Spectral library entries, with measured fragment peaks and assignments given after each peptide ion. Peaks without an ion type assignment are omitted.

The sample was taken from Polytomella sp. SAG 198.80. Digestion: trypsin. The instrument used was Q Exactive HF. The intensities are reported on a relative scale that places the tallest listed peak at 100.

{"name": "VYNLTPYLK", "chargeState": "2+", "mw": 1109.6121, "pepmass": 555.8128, "peakList": [[848.49,100,"y7"],[520.31,65,"y4"],[1011.55,49,"y8"],[136.08,29,"immonium Y"],[621.36,23,"y5"],[235.14,23,"a2"]]}
Confidence: confident, 98%

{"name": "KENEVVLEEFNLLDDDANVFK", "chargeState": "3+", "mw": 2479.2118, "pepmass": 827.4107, "peakList": [[1036.49,100,"y9"],[923.41,83,"y8"],[1070.53,71,"b9"],[699.36,37,"b6"],[808.38,30,"y7"],[941.48,28,"b8"],[600.30,22,"b5"],[812.44,20,"b7"],[1052.52,15,"b9-H2O"],[1149.56,14,"y10"],[693.35,13,"y6"],[120.08,10,"immonium F"],[578.33,10,"y5"],[906.38,8,"y8-NH3"],[294.18,8,"y2"],[483.22,8,"b4-H2O"],[507.29,6,"y4"],[501.23,5,"b4"],[722.87,5,"b12(2+)"]]}
Confidence: confident, 99%

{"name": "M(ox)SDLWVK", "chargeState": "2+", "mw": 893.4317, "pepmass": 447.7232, "peakList": [[432.26,100,"y3"],[545.35,79,"y4"],[129.10,64,"y1-H2O"],[660.37,61,"y5"],[147.11,60,"y1"],[246.18,54,"y2"],[159.09,52,"immonium W"],[130.09,36,"y1-NH3"],[415.20,24,"internal DLW"]]}
Confidence: confident, 99%